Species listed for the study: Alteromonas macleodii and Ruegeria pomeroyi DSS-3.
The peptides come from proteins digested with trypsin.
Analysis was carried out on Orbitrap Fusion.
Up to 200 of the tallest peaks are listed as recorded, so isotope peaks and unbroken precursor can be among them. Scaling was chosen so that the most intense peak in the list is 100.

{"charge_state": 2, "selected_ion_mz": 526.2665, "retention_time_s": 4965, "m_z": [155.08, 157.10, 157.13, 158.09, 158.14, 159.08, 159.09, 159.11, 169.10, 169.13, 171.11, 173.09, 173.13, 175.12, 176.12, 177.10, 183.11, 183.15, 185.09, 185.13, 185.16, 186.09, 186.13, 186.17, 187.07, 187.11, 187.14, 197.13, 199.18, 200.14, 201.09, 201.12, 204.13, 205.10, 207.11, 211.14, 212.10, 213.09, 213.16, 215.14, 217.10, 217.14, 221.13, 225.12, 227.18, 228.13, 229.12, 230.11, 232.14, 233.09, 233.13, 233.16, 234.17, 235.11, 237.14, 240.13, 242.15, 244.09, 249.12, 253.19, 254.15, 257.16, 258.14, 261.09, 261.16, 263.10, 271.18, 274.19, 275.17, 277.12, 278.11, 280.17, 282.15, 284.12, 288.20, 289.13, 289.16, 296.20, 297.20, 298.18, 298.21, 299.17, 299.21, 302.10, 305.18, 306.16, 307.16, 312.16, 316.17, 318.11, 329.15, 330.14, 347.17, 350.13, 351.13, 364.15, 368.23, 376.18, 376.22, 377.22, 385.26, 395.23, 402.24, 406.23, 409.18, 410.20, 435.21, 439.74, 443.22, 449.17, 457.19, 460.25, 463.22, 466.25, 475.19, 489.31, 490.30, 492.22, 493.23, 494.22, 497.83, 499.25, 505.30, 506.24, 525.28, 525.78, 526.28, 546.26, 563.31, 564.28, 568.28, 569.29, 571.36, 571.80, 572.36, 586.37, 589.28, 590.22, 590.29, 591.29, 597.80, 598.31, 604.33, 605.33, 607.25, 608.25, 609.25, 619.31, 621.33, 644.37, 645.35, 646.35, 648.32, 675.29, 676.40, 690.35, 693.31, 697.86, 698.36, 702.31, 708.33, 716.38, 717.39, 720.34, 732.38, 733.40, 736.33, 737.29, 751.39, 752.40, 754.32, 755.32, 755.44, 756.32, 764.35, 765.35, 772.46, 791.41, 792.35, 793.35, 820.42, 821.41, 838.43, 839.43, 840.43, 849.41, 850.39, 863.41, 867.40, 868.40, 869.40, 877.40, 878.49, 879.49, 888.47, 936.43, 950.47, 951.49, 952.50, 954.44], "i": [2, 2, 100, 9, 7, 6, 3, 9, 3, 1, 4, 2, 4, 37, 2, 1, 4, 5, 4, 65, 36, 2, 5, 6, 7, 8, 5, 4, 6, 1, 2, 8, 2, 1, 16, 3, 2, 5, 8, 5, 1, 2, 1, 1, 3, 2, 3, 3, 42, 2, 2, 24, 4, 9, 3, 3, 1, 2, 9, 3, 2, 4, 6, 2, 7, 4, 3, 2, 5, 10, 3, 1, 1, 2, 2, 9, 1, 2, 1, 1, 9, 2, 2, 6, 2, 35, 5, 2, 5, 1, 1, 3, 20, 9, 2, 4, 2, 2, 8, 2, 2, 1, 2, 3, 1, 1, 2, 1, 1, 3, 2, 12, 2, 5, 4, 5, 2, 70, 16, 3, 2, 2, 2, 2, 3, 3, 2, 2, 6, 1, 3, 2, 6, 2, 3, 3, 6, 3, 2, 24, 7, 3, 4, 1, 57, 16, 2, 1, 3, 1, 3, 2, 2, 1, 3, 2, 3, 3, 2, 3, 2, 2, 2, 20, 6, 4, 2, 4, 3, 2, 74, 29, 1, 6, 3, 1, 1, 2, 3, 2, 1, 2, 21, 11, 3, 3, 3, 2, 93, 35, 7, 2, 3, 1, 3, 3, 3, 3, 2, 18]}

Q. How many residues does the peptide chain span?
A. Peptide length = 9 residues.

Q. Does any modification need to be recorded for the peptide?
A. No, none to report.

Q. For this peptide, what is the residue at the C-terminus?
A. Arginine (R).

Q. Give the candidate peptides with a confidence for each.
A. AILFDGEMR
Estimated probability: 99%
Competing matches: none

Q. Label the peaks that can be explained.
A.
ion	m/z
a2	157.13
y1-NH3	158.09
a2 M+1	158.14
y1	175.12
y1 M+1	176.12
b2	185.13
b2 M+1	186.13
internal IL-CO	199.18
internal IL	227.18
internal EM-CO	233.09
internal LF-CO	233.16
internal LF-CO M+1	234.17
internal FD-CO	235.11
internal EM	261.09
internal LF	261.16
internal FD	263.10
y2-NH3	289.13
b3	298.21
b3 M+1	299.21
internal DGE	302.10
y2	306.16
y2 M+1	307.16
internal LFD	376.18
internal FDGE	449.17
y4-NH3	475.19
y4	492.22
y4 M+1	493.23
y5-NH3	590.22
y5	607.25
y5 M+1	608.25
y5 M+2	609.25
y6-NH3	737.29
y6	754.32
y6 M+1	755.32
y7	867.40
y7 M+1	868.40
y7 M+2	869.40
Likely co-fragmented peptide: DAMSGWNLR (2+), giving b2 187.07, y2 288.20, b3 318.11, y3 402.24, y5 645.35, y6 732.38